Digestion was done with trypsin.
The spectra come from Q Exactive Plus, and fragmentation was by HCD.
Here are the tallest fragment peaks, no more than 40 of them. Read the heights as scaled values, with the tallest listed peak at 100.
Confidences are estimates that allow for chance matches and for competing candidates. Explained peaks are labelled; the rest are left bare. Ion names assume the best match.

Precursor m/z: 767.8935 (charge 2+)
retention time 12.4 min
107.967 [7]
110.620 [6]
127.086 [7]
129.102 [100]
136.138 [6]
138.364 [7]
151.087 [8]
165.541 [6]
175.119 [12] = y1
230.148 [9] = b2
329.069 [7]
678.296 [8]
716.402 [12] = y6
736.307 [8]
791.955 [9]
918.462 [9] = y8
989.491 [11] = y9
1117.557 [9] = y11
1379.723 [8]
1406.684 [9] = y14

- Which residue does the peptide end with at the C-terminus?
  Arginine [R].

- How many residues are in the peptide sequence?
  A total of 15 residues.

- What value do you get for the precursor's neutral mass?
  1533.772 Da, where the mass equals 2 times (m/z − 1.00728).

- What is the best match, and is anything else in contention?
  #1 KTTSGAASDIQQATR, secure

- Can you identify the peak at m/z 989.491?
  m/z 989.491 is due to y9, that is, the last 9 residues (ASDIQQATR), charge 1+.

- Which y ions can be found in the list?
  y1, y6, y8, y9, y11 and y14.

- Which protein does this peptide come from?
  ATP-dependent zinc metalloprotease FtsH (ftsH, A0A3G8M756, Methylocystis rosea), residues 488 to 502.